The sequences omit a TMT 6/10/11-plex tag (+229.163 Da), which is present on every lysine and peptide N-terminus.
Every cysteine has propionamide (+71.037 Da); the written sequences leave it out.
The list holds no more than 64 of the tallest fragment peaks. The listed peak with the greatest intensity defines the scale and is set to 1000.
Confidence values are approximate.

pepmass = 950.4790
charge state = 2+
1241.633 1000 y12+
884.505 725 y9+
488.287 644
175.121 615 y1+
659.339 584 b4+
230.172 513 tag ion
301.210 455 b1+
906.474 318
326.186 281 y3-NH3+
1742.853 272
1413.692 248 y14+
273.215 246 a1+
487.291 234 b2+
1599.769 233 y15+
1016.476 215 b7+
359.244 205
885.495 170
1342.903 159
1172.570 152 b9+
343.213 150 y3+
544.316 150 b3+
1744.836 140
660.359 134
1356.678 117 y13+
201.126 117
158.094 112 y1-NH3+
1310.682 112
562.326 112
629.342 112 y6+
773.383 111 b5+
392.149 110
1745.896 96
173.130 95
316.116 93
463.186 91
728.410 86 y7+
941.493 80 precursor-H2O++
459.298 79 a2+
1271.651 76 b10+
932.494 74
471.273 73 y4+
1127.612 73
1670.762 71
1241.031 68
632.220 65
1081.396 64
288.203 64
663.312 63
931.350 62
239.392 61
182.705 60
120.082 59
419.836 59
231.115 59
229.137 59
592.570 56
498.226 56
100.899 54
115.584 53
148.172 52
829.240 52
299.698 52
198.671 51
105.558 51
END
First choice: AWGN[Deamidated]NQDGVVASQPAR - firm
Bonds covered: 11 of 15 | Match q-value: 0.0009 | Protein's organism: Mus musculus | Observed mass: 1898.943 Da | Order not fixed by the main ion series: Q6-D7, G8-V9, A11-S12, P14-A15

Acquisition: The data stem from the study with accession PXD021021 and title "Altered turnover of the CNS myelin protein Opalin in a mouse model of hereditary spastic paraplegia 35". The sample comes from Mus musculus. Sample details: material: brain myelin; mixed conditions: wild type and FA2H knockout at 6, 13 and 17 months. Digestion enzyme: trypsin. Acquisition was done on LTQ Orbitrap Velos. Processing: isotope clusters collapsed and converted to charge 1; other peaks left as measured.